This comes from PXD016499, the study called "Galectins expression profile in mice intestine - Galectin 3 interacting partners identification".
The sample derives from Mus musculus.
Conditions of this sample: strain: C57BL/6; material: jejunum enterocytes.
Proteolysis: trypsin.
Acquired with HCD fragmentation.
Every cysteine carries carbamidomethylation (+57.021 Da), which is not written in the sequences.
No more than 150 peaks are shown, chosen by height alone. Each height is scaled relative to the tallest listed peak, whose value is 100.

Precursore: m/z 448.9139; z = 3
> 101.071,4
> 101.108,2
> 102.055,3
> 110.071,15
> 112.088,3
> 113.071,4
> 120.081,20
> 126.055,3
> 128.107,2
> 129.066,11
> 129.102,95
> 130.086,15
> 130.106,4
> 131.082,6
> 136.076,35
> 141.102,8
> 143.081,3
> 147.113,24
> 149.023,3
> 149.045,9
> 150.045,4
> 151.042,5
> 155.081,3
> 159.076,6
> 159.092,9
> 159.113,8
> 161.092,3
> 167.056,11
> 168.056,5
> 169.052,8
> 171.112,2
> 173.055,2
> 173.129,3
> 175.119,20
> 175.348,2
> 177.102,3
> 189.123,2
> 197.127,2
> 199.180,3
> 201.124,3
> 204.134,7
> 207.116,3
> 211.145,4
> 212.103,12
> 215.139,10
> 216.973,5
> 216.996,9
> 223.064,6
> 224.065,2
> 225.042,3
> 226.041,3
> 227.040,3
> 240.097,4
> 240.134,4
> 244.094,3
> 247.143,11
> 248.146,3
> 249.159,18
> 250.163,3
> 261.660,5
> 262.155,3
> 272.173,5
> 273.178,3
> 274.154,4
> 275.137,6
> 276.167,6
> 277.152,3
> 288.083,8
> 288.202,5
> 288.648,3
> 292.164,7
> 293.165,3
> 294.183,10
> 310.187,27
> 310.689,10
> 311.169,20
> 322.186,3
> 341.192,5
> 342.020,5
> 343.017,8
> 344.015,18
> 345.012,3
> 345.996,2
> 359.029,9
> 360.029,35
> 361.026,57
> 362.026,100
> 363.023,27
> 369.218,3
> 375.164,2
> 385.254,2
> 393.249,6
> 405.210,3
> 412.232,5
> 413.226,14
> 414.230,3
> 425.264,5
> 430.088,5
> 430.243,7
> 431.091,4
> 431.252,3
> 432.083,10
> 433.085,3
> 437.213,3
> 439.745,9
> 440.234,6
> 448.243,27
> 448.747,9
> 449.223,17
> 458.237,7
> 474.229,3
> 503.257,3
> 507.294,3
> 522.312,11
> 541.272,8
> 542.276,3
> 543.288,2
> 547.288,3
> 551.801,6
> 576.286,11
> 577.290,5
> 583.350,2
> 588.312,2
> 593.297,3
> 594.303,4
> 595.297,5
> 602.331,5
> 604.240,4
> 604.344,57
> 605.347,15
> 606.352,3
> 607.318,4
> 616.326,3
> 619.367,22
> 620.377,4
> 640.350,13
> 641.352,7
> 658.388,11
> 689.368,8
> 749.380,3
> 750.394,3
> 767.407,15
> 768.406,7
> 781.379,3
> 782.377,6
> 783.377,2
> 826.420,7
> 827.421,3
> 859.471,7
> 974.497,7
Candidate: IEKDGLLYHTR - high
Formula: C60H97N17O18
Theoretical neutral mass: 1343.7197 Da
Error: +0.1 ppm
Matched intensity: 14%
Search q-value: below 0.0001
Measured neutral mass: 1343.720 Da
Residues the ladder does not order: G5-L6
Labelled peaks:
175.119,y1
276.167,y2
413.226,y3
207.116,y3++
576.286,y4
288.648,y4++
689.368,y5
859.471,y7
430.243,y7++
974.497,y8
551.801,y9++
616.326,y10++
543.288,y9-NH3++
607.318,y10-H2O++
458.237,b8-NH3++
215.139,a2
101.108,K immonium
102.055,E immonium
110.071,H immonium
112.088,R-NH3 immonium
136.076,Y immonium
414.230,y3 M+1
577.290,y4 M+1